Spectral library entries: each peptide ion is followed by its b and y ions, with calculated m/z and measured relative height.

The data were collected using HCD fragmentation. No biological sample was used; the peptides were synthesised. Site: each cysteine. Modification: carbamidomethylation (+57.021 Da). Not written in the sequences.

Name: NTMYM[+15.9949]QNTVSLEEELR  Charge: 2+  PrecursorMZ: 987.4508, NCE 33
[175.119,372] (y1),
[216.098,509] (b2),
[288.203,317] (y2),
[347.138,236] (b3),
[417.246,150] (y3),
[510.202,120] (b4),
[546.288,313] (y4),
[675.331,223] (y5),
[788.415,148] (y6),
[875.447,999] (y7),
[974.515,368] (y8),
[1075.563,413] (y9),
[1189.606,659] (y10),
[1317.664,501] (y11),
[1464.700,175] (y12)

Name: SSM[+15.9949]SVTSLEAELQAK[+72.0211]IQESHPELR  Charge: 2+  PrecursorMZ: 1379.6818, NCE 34
[175.119,278] (y1),
[288.203,355] (y2),
[322.107,110] (b3),
[409.139,172] (b4),
[514.298,999] (y4),
[651.357,228] (y5),
[738.389,401] (y6),
[867.432,194] (y7),
[995.490,378] (y8),
[1108.575,355] (y9),
[1308.691,429] (y10),
[1379.728,614] (y11),
[1507.786,297] (y12),
[1620.870,306] (y13),
[1749.913,180] (y14),
[1820.950,233] (y15),
[1949.993,143] (y16)

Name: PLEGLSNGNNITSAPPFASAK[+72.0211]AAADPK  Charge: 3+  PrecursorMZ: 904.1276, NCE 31
[147.113,172] (y1),
[211.144,105] (b2),
[244.166,999] (y2),
[340.187,173] (b3),
[359.193,176] (y3),
[397.208,66] (b4),
[430.230,76] (y4),
[501.267,144] (y5),
[510.292,225] (b5),
[572.304,122] (y6),
[623.327,102] (y12^2),
[671.854,744] (y13^2),
[711.367,77] (b7),
[843.457,80] (y8),
[882.432,59] (b9),
[930.489,174] (y9),
[971.997,12] (y19^2),
[996.474,287] (b10),
[1000.508,42] (y20^2),
[1001.526,99] (y10),
[1105.558,48] (b22^2),
[1109.559,61] (b11),
[1141.077,15] (b23^2),
[1148.595,40] (y11),
[1176.595,31] (b24^2),
[1245.647,145] (y12),
[1250.619,11] (y25^2),
[1282.635,4] (b26^2),
[1342.700,453] (y13),
[1368.675,48] (b14),
[1413.737,13] (y14),
[1500.769,58] (y15),
[1601.817,7] (y16)

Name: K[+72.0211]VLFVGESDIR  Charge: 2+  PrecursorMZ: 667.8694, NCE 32
[175.119,999] (y1),
[288.203,432] (y2),
[300.192,529] (b2),
[403.230,79] (y3),
[413.276,416] (b3),
[524.271,11] (b9^2),
[560.344,209] (b4),
[619.305,25] (y5),
[676.326,705] (y6),
[775.394,344] (y7),
[922.463,413] (y8),
[1035.547,608] (y9),
[1134.615,18] (y10)

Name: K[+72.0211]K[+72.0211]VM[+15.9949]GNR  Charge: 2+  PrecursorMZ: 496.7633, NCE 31
[175.119,238] (y1),
[289.162,47] (y2),
[296.647,3] (y5^2),
[346.183,437] (y3),
[352.686,18] (b5^2),
[396.705,58] (y6^2),
[401.239,648] (b2),
[493.219,533] (y4),
[500.308,296] (b3),
[592.287,999] (y5),
[647.343,59] (b4),
[792.403,332] (y6),
[818.408,9] (b6)

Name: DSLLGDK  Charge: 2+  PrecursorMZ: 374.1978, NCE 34
[147.113,568] (y1),
[203.066,185] (b2),
[262.140,341] (y2),
[316.150,22] (b3),
[319.161,999] (y3),
[432.245,931] (y4),
[545.329,262] (y5),
[632.361,58] (y6)

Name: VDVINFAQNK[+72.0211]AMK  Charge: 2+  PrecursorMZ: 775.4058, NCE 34
[147.113,553] (y1),
[215.103,743] (b2),
[278.153,104] (y2),
[314.171,898] (b3),
[349.190,158] (y3),
[549.307,299] (y4),
[663.349,256] (y5),
[791.408,256] (y6),
[862.445,709] (y7),
[1009.514,515] (y8),
[1123.556,999] (y9),
[1236.641,308] (y10)